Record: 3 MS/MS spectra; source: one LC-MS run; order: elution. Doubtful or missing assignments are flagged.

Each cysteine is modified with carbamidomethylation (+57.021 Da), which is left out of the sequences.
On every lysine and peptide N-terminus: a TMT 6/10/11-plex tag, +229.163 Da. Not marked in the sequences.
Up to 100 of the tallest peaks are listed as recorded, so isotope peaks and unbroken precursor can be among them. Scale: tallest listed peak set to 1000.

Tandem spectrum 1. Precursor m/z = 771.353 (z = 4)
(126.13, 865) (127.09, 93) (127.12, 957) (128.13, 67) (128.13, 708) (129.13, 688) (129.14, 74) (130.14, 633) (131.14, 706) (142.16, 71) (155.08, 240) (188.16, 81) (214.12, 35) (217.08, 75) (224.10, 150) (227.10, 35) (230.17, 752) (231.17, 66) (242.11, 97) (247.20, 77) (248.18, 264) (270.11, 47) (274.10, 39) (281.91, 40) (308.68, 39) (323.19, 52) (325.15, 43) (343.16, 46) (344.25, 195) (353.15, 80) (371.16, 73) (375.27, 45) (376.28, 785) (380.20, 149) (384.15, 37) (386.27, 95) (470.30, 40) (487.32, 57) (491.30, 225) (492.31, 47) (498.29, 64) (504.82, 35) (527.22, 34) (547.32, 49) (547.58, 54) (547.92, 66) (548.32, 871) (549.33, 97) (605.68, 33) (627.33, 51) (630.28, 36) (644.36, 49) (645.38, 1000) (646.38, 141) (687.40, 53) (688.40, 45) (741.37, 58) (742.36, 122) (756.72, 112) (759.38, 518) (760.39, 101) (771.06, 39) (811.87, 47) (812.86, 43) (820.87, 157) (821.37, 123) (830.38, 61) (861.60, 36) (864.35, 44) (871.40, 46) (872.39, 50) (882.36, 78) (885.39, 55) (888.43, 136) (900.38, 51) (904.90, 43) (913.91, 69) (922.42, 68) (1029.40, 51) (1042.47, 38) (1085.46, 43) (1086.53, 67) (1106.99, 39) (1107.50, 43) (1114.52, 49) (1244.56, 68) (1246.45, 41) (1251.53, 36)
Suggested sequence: REEDEPEERS[+79.9663]GDETPGSEVPGDK (0.95)
Fragment assignments:
| m/z | ion |
|---|---|
| 126.13 | tag reporter |
| 127.09 | int(PG-CO) |
| 127.12 | tag reporter |
| 128.13 | tag reporter |
| 128.13 | tag reporter |
| 129.13 | tag reporter |
| 129.14 | tag reporter |
| 130.14 | tag reporter |
| 131.14 | tag reporter |
| 155.08 | int(PG) |
| 217.08 | int(SE) |
| 224.10 | int(PGS-H2O) |
| 227.10 | int(EP) |
| 230.17 | whole tag |
| 231.17 | whole tag isotope |
| 242.11 | int(PGS) |
| 270.11 | int(PGD) |
| 274.10 | int(GSE) |
| 323.19 | y4++ |
| 343.16 | int(TPGS) |
| 371.16 | int(PGSE) |
| 376.28 | y1 |
| 380.20 | b4++ |
| 386.27 | b1 |
| 487.32 | a2 |
| 491.30 | y2 |
| 492.31 | y2 isotope |
| 498.29 | b2-NH3 |
| 548.32 | y3 |
| 549.33 | y3 isotope |
| 627.33 | b3-NH3 |
| 644.36 | b3 |
| 645.38 | y4 |
| 646.38 | y4 isotope |
| 741.37 | b4-H2O |
| 742.36 | b4-NH3 |
| 759.38 | b4 |
| 760.39 | b4 isotope |
| 820.87 | b12-H3PO4++ |
| 821.37 | b12-H3PO4++ isotope |
| 871.40 | b5-NH3 |
| 885.39 | b13-H3PO4++ |
| 888.43 | b5 |
| 1086.53 | a7 |
| 1114.52 | b7 |

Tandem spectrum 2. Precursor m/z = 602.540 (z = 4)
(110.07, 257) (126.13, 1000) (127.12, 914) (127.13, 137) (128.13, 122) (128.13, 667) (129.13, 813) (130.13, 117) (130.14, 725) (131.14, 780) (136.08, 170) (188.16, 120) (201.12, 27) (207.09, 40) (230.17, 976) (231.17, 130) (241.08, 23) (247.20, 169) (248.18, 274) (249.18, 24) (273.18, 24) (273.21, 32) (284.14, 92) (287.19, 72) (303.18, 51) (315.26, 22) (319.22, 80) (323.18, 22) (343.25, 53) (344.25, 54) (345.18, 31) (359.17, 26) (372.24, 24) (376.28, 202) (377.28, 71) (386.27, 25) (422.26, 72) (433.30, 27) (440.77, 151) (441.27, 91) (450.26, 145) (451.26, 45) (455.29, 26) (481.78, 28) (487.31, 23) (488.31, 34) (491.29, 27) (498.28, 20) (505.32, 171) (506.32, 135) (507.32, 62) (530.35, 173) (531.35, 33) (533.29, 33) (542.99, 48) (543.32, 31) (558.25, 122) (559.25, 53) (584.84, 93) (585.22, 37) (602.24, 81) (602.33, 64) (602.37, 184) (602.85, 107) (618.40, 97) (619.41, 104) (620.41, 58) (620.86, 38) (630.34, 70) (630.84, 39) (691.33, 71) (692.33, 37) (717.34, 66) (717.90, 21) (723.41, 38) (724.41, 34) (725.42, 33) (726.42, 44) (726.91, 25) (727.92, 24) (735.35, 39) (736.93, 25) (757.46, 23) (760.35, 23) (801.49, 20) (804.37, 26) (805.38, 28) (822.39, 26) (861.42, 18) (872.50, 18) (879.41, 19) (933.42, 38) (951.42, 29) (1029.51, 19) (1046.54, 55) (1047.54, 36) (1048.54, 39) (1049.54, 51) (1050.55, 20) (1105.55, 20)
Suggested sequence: GYT[+79.9663]SDSEVYTDHGRPGK (0.45) / GYTS[+79.9663]DSEVYTDHGRPGK (0.40) / GYTSDS[+79.9663]EVYTDHGRPGK (0.15)
Fragment assignments for the leading candidate:
| m/z | ion |
|---|---|
| 110.07 | imm H |
| 126.13 | tag reporter |
| 127.12 | tag reporter |
| 127.13 | tag reporter |
| 128.13 | tag reporter |
| 128.13 | tag reporter |
| 129.13 | tag reporter |
| 130.13 | tag reporter |
| 130.14 | tag reporter |
| 131.14 | tag reporter |
| 136.08 | imm Y |
| 230.17 | whole tag |
| 231.17 | whole tag isotope |
| 287.19 | b1 |
| 372.24 | y5++ |
| 376.28 | y1 |
| 377.28 | y1 isotope |
| 422.26 | a2 |
| 433.30 | y2 |
| 440.77 | y6++ |
| 441.27 | y6++ isotope |
| 450.26 | b2 |
| 451.26 | b2 isotope |
| 498.28 | y7++ |
| 530.35 | y3 |
| 531.35 | y3 isotope |
| 533.29 | b3-H3PO4 |
| 630.34 | y9++ |
| 630.84 | y9++ isotope |
| 735.35 | b5-H3PO4 |
| 822.39 | b6-H3PO4 |
| 951.42 | b7-H3PO4 |

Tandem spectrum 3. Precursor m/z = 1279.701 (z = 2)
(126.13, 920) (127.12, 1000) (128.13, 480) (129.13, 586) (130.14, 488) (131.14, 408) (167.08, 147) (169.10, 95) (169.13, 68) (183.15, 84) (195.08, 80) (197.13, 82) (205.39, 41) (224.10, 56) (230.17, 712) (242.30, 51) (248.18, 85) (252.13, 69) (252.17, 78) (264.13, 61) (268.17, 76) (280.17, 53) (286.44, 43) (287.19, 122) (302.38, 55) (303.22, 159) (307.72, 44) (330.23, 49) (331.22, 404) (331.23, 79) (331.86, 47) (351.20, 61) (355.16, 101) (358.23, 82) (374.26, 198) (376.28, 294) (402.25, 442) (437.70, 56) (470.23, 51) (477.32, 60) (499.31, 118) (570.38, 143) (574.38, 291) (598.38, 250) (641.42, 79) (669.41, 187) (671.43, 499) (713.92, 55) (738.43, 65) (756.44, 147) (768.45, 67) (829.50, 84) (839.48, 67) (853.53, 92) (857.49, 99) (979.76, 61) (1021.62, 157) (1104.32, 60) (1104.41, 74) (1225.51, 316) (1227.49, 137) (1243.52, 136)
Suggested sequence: TAPVASTPSSTPIPALS[+79.9663]PPTK (0.99)
Fragment assignments:
| m/z | ion |
|---|---|
| 126.13 | tag reporter |
| 127.12 | tag reporter |
| 128.13 | tag reporter |
| 129.13 | tag reporter |
| 130.14 | tag reporter |
| 131.14 | tag reporter |
| 169.10 | int(AP) |
| 169.13 | int(PV-CO) |
| 197.13 | int(PV) |
| 230.17 | whole tag |
| 268.17 | int(APV) |
| 303.22 | a1 |
| 331.22 | b1 |
| 374.26 | a2 |
| 376.28 | y1 |
| 402.25 | b2 |
| 470.23 | int(PSSTP) |
| 477.32 | y2 |
| 499.31 | b3 |
| 570.38 | a4 |
| 574.38 | y3 |
| 598.38 | b4 |
| 641.42 | a5 |
| 669.41 | b5 |
| 671.43 | y4 |
| 738.43 | b6-H2O |
| 756.44 | b6 |
| 829.50 | a7 |
| 839.48 | b7-H2O |
| 853.53 | y6-H3PO4 |
| 857.49 | b7 |
| 1021.62 | y8-H3PO4 |

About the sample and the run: The sample originates from Homo sapiens. The study asks how the orphan receptor GPR146 shapes protein abundance and phosphorylation signalling in human SGBS preadipocytes. Control and GPR146 knockdown cells (three replicates each) were multiplexed with TMT6plex and analysed as total proteome input and as TiO2-enriched phosphopeptides, each fractionated by high-pH reversed phase. The digestion used trypsin. Instrument and fragmentation method: Orbitrap Fusion Lumos, HCD.